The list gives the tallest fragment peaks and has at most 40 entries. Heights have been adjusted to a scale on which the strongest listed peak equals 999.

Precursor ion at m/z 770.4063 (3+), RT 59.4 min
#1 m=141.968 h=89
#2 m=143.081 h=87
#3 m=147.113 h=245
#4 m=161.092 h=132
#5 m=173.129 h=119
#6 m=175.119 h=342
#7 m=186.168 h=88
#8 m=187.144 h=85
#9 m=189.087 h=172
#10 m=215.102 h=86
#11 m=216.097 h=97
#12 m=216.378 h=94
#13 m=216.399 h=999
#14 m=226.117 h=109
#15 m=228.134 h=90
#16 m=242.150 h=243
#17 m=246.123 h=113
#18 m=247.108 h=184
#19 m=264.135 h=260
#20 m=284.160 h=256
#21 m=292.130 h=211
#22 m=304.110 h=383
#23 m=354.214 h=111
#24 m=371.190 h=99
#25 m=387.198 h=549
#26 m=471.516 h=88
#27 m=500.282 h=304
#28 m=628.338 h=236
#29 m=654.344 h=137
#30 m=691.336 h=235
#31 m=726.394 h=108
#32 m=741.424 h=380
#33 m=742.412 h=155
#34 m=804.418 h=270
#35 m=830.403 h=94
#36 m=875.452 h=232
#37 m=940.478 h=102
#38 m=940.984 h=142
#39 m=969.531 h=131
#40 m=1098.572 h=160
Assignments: y1 +R = 175.119; y3 +PD = 387.198; y4 +I = 500.282; y5 +Q = 628.338; y6 +L = 741.424; y8 +EV = 969.531; y9 +E = 1098.572; y12++ +PQK = 726.394; y16++ = 940.478; b2 +TS = 189.087; b3-H2O = 284.160; b6-H2O = 654.344; a2 = 161.092; internal PQK = 354.214; internal LQE = 371.190; y16++ isotope = 940.984
Putative peptide: TSLQELGEPQKEEVLQIPDR
Probability: 99%
Molecular formula: C99H165N27O36
Error: +2.6 ppm
Share of listed intensity explained: 42%
Bonds covered: 10 of 19
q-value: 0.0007
Source protein: Microtubule associated protein 1A (MAP1A, A0A3Q1M9Z4)
Location: 1355-1374
Organism: Bos taurus
Observed mass: 2308.197 Da
Order taken from the database: T1-S2, L3-Q4, E5-E8, P9-K11, E13-V14, P18-D19

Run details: In terms of species, the sample is from Bos taurus. Sample conditions: material: anterior pituitary; time: 21 weeks of age. Enzymatic digestion was performed using trypsin. Acquisition: HCD on Q Exactive HF.